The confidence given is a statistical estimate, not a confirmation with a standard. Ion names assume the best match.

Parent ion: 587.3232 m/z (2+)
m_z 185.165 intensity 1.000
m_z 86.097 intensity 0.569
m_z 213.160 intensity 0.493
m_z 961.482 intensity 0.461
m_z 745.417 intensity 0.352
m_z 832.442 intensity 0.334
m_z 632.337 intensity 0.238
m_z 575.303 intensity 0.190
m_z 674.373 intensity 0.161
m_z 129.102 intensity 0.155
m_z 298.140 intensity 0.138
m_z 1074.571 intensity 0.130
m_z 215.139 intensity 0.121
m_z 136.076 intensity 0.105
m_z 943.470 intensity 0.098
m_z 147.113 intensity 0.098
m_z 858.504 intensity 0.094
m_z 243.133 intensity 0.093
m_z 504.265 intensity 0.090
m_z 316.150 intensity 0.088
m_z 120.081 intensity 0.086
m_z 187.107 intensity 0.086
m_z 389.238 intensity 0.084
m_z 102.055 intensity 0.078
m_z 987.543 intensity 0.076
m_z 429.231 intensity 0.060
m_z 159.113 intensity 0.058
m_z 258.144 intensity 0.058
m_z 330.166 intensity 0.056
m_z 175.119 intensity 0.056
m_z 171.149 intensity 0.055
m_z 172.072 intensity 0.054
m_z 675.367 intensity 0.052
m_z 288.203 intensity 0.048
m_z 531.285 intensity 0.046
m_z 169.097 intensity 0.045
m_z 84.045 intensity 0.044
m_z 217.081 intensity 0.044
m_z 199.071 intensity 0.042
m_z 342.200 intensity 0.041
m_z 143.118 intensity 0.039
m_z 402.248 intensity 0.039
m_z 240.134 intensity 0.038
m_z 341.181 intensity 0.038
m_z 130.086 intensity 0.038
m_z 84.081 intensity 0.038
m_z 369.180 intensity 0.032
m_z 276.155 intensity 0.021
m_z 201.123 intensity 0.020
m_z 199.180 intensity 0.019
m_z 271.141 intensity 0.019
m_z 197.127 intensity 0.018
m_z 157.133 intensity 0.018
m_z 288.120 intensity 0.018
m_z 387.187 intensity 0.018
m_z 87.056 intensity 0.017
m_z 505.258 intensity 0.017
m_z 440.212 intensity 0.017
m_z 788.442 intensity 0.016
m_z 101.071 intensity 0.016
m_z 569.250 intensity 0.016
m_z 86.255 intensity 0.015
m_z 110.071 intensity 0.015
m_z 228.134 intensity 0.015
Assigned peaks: 84.045 (immonium E-H2O), 86.097 (immonium L/I), 87.056 (immonium N), 102.055 (immonium E), 159.113 (a2), 169.097 (b2-H2O), 175.119 (y1), 187.107 (b2), 298.140 (b3-H2O), 316.150 (b3), 330.166 (internal-SEI), 402.248 (y3), 429.231 (b4), 531.285 (y4), 632.337 (y5), 745.417 (y6), 858.504 (y7), 987.543 (y8), 1074.571 (y9)
Call: VSEIITELNR
Match confidence: good, 90%
Other contenders: none found
PTMs: none | Molecular formula: C50H88N14O18 | Calculated mass: 1172.6401 Da | Precursor error: -7.0 ppm | Intensity explained: 34% | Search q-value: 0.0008 | Measured neutral mass: 1172.632 Da

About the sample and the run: Digestion: trypsin.